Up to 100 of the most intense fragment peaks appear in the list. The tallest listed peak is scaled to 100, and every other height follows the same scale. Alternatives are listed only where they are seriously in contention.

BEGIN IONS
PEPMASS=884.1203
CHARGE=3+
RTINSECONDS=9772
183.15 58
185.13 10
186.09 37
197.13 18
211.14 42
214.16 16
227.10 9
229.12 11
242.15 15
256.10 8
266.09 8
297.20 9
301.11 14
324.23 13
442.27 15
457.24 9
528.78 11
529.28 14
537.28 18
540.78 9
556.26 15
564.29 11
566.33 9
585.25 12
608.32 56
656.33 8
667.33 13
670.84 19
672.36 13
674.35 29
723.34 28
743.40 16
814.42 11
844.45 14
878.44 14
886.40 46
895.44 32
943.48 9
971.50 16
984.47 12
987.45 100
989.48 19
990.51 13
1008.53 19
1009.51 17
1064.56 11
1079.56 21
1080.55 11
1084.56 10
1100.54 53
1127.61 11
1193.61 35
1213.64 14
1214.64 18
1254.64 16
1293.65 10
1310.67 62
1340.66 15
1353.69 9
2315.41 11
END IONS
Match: LPEPTLEDIANFPLITYDAGFTGR
Probability correct: 98%
Modifications: none | Chemical formula: C122H184N28O38 | Theoretical neutral mass: 2649.3326 Da | Error: +2.4 ppm | Share of listed intensity explained: 63% | Bonds covered: 13 of 23 | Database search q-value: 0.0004 | From protein: DNA-binding transcriptional activator of cysteine biosynthesis (cysB, Q1LNL4) | Protein positions: 181-204 | Species: Cupriavidus metallidurans | Neutral mass: 2649.339 Da | Residues the ladder does not order: L1-P2, E3-D8, G20-R24
Peak labels: 183.15 [a2], 185.13 [internal-IA], 186.09 [internal-AN], 211.14 [b2], 227.10 [internal-PE], 229.12 [internal-DI], 324.23 [internal-PLI], 537.28 [y5], 556.26 [internal-PTLED], 608.32 [y6], 667.33 [internal-PEPTLE], 723.34 [y7], 878.44 [parent-17^3], 886.40 [y8], 895.44 [b8], 987.45 [y9], 990.51 [b9-18], 1008.53 [b9], 1079.56 [b10], 1100.54 [y10], 1193.61 [b11], 1213.64 [y11], 1214.64 [y11 iso1], 1293.65 [y12-17], 1310.67 [y12], 1340.66 [b12]

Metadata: Sample organism: Cupriavidus metallidurans CH34. Digestion protease: trypsin. MS2 spectra: HCD, acquired on Orbitrap Exploris 480.